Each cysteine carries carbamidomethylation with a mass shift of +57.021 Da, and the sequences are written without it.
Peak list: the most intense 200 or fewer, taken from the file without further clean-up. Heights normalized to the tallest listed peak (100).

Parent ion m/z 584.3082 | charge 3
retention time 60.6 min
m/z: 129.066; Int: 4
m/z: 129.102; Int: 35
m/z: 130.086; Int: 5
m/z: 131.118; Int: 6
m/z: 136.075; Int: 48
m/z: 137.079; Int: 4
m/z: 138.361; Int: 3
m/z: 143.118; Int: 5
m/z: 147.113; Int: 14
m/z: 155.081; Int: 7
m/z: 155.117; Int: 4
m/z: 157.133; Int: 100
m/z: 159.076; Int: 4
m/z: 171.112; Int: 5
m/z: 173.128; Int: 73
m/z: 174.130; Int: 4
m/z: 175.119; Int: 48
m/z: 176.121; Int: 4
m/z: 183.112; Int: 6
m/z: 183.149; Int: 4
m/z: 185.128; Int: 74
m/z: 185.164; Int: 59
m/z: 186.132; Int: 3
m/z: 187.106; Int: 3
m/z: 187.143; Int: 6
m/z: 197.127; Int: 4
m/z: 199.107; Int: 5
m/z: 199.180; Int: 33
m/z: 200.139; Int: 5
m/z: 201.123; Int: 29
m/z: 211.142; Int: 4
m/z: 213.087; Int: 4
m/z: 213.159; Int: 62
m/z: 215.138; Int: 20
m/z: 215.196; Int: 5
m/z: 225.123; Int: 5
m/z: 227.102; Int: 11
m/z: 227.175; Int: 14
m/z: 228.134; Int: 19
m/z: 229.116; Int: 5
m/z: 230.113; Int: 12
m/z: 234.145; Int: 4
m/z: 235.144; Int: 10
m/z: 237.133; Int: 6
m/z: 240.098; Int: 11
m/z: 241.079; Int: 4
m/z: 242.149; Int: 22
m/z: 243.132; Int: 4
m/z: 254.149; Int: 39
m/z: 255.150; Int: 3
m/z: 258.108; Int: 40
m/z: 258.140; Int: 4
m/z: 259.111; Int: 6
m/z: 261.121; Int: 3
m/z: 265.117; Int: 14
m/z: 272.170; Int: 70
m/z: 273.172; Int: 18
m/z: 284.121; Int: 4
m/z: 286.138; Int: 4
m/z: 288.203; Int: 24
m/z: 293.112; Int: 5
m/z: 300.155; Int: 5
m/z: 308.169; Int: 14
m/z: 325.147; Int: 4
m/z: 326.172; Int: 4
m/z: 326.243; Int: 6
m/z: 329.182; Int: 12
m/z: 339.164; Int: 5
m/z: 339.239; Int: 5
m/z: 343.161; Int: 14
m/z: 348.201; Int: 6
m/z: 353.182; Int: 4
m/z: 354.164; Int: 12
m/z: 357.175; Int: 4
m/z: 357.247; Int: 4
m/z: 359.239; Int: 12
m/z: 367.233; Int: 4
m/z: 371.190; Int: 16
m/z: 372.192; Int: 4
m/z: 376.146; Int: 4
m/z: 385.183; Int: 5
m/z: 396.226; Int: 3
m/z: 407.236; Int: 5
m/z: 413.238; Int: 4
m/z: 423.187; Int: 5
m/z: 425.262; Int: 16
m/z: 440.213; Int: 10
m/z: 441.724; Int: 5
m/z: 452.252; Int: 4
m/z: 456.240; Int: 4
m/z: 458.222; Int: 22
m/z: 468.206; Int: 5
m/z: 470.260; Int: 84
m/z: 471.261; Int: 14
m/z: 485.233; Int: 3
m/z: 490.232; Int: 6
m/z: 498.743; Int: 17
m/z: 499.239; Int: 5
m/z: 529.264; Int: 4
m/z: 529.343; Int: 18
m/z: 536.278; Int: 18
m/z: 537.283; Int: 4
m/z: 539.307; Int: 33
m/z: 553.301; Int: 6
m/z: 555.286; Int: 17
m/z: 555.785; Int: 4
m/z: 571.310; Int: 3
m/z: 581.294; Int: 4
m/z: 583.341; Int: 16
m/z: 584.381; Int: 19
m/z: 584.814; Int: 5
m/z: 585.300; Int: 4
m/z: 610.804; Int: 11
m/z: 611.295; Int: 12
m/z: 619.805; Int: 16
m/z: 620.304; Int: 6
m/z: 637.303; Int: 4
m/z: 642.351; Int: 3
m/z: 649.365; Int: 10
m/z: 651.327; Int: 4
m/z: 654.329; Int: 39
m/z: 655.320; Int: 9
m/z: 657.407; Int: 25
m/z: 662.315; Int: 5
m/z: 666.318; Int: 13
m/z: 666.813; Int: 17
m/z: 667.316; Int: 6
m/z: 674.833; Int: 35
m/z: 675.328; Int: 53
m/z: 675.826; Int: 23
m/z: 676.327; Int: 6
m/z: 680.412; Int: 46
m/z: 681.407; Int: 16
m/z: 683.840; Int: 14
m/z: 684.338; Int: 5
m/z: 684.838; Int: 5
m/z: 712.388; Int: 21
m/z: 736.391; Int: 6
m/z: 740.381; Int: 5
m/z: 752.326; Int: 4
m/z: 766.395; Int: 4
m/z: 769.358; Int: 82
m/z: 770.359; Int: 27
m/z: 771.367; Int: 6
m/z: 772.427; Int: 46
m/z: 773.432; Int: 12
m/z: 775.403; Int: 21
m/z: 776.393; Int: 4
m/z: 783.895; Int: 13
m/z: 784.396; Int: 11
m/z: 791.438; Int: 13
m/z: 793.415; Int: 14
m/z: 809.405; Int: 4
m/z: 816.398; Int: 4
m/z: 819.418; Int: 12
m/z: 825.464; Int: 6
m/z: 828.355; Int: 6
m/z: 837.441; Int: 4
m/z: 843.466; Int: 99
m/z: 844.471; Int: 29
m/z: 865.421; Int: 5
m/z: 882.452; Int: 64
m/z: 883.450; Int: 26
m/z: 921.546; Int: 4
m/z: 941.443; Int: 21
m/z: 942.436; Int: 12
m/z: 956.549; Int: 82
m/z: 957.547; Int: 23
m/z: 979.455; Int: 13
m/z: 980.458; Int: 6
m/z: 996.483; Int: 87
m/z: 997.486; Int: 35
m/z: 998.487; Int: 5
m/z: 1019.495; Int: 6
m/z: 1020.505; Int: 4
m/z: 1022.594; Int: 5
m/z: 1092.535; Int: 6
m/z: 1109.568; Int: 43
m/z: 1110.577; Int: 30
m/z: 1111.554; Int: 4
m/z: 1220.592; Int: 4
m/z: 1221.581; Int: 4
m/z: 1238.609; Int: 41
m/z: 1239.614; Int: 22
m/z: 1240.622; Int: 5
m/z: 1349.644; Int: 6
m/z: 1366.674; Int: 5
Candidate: LASLQELNLDDNHLR, 99%
PTMs: none
Molecular formula: C74H123N23O26
Mass error: +1.0 ppm
Intensity explained: 55%
Bonds covered: 14 of 14
Protein: Uncharacterized protein (A0A7M7QHU2)
Location: 305-319
Taxon: Nasonia vitripennis
Ions assigned: 157.133 is a_2, 159.076 is internal AS, 173.128 is internal SL-CO, 174.130 is internal SL-CO isotope, 175.119 is y_1, 176.121 is y_1 isotope, 183.112 is internal SL-H2O, 185.128 is b_2, 186.132 is b_2 isotope, 200.139 is internal LN-CO, 201.123 is internal SL, 215.138 is internal EL-CO, 225.123 is internal EL-H2O, 228.134 is internal LN, 229.116 is internal LD, 230.113 is internal QE-CO, 240.098 is internal QE-H2O, 242.149 is internal LQ, 243.132 is internal EL, 254.149 is b_3-H2O, 255.150 is b_3-H2O isotope, 258.108 is internal QE, 259.111 is internal QE isotope, 288.203 is y_2, 329.182 is internal SLQ, 339.164 is internal ELN-H2O, 343.161 is internal NLD, 353.182 is internal LQE-H2O, 357.175 is internal ELN, 367.233 is b_4-H2O, 371.190 is internal LQE, 372.192 is internal LQE isotope, 385.183 is y_6++, 425.262 is y_3, 441.724 is y_7++, 458.222 is internal SLQE, 470.260 is internal ELNL, 471.261 is internal ELNL isotope, 485.233 is internal QELN, 490.232 is y_8-NH3++, 498.743 is y_8++, 539.307 is y_4, 555.286 is y_9++, 555.785 is y_9++ isotope, 610.804 is y_10-H2O++, 611.295 is y_10-NH3++, 619.805 is y_10++, 620.304 is y_10++ isotope, 637.303 is y_5-NH3, 642.351 is b_6, 654.329 is y_5, 674.833 is y_11-H2O++, 675.328 is y_11-NH3++, 675.826 is y_11-NH3++ isotope, 676.327 is y_11-NH3++ 2nd isotope, 683.840 is y_11++, 684.338 is y_11++ isotope, 684.838 is y_11++ 2nd isotope, 740.381 is y_12++, 752.326 is y_6-NH3, 769.358 is y_6, 770.359 is y_6 isotope, 771.367 is y_6 2nd isotope, 783.895 is y_13++, 784.396 is y_13++ isotope, 819.418 is y_14++, 865.421 is y_7-NH3, 882.452 is y_7, 883.450 is y_7 isotope, 979.455 is y_8-NH3, 980.458 is y_8-NH3 isotope, 996.483 is y_8, 997.486 is y_8 isotope, 998.487 is y_8 2nd isotope, 1092.535 is y_9-NH3, 1109.568 is y_9, 1110.577 is y_9 isotope, 1220.592 is y_10-H2O, 1221.581 is y_10-NH3, 1238.609 is y_10, 1239.614 is y_10 isotope, 1240.622 is y_10 2nd isotope, 1349.644 is y_11-NH3, 1366.674 is y_11

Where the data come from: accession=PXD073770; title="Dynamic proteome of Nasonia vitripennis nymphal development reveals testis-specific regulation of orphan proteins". Origin (species): Nasonia vitripennis. Proteins were cut into peptides with trypsin. The instrument in this experiment was Q Exactive HF.